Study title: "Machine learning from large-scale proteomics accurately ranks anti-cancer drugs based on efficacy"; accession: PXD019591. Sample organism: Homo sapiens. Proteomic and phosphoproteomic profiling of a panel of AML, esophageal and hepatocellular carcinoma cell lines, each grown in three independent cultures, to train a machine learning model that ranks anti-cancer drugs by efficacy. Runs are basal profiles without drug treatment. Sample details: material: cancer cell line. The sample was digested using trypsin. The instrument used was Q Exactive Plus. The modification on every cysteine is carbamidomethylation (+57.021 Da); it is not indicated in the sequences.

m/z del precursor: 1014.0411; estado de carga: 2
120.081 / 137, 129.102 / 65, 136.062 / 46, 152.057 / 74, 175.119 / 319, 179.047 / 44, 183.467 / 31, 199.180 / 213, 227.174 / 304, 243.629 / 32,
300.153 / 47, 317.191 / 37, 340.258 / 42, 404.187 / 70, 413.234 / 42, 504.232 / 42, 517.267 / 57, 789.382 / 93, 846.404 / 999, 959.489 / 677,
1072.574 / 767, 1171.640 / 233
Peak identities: 175.119 (y(1) +R) | 404.187 (y(3) +ND) | 517.267 (y(4) +I) | 789.382 (y(7) +SAN) | 846.404 (y(8) +G) | 959.489 (y(9) +I) | 1072.574 (y(10) +I) | 1171.640 (y(11) +V) | 227.174 (b(2) +LL) | 340.258 (b(3) +I) | 199.180 (a(2)) | 300.153 (int(IAD))
Likeliest peptide: LLIADDNTVIIGSANINDR
Assignment confidence: confident, 99%
Modified residues: none; Elemental formula: C86H147N25O31; Precursor mass error: -0.9 ppm; Explained intensity: 87%; Neutral mass: 2026.068 Da